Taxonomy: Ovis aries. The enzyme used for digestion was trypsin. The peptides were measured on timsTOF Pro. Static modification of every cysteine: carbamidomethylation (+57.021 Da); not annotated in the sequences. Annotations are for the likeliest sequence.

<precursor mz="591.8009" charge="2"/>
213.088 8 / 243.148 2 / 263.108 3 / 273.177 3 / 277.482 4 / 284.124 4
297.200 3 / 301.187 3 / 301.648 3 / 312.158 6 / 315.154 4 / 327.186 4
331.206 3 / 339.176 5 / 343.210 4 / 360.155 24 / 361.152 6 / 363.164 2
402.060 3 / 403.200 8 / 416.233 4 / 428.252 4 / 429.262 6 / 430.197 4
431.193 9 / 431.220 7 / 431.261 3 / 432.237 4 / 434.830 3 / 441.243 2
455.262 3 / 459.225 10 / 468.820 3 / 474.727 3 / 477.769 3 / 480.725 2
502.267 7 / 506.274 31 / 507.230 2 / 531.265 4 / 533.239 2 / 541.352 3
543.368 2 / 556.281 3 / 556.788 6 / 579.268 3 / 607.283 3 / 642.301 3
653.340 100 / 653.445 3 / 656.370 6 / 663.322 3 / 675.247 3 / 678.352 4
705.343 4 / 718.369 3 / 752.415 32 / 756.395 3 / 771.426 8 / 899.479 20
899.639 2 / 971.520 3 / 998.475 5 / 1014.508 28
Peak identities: y3 = 343.210; y4 = 506.274; y5 = 653.340; y6 = 752.415; y7 = 899.479; y8 = 1014.508; y9++ = 556.281; b3 = 284.124; b4 = 431.193; a4 = 403.200; internal-PD = 213.088; internal-PDF = 360.155; internal-PDFV = 459.225
What it could be:
1) APDFVFYAPR (99%)
Modified residues: none
Theoretical neutral mass: 1181.5869 Da
Mass error: +0.3 ppm
Matched intensity: 60%
Bond coverage: 7 of 9
Measured neutral mass: 1181.587 Da